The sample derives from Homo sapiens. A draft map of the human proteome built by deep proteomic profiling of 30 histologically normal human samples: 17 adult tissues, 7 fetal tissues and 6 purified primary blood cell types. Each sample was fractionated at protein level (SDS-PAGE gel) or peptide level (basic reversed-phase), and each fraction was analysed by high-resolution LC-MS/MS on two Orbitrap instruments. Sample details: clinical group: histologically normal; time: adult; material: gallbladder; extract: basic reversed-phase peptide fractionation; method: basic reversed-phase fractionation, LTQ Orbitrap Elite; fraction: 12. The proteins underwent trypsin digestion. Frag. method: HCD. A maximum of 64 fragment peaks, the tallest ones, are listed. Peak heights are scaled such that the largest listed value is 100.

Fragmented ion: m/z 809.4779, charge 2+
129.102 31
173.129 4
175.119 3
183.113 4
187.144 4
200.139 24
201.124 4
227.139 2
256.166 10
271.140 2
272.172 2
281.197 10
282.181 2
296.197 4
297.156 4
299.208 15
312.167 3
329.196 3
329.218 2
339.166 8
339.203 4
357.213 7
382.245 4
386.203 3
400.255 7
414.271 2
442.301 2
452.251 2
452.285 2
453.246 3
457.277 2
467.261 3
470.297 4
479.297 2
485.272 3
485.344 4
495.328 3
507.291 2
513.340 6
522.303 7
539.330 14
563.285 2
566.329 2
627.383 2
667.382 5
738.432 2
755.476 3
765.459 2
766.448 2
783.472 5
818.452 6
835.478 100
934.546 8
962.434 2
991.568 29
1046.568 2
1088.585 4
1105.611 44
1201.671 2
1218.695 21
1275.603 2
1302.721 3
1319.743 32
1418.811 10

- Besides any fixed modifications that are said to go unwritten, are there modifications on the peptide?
  Negative.

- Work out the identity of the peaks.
  835.478	y8
1105.611	y11
1319.743	y13
991.568	y10
200.139	b2
1218.695	y12
299.208	b3
539.330	y5
281.197	b3-18
1418.811	y14
934.546	y9
400.255	b4
522.303	y5-17
513.340	b5
818.452	y8-17
667.382	y6
783.472	b8
1088.585	y11-17
297.156	int PAQ
382.245	b4-18
339.203	int QPL
485.344	a5
201.124	int VT
183.113	b2-17
173.129	int VT-28
1302.721	y13-17
329.196	y3
495.328	b5-18
755.476	a8
312.167	y3-17
386.203	int TLNG
175.119	y1
766.448	b8-17
282.181	b3-17
738.432	y7
442.301	int KVTL
272.172	y2
329.218	int KVT
271.140	int NGV
507.291	int PAQPL
765.459	b8-18
1201.671	y12-17
627.383	b6

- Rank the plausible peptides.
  {"AKVTLNGVPAQPLGPR": 0.99}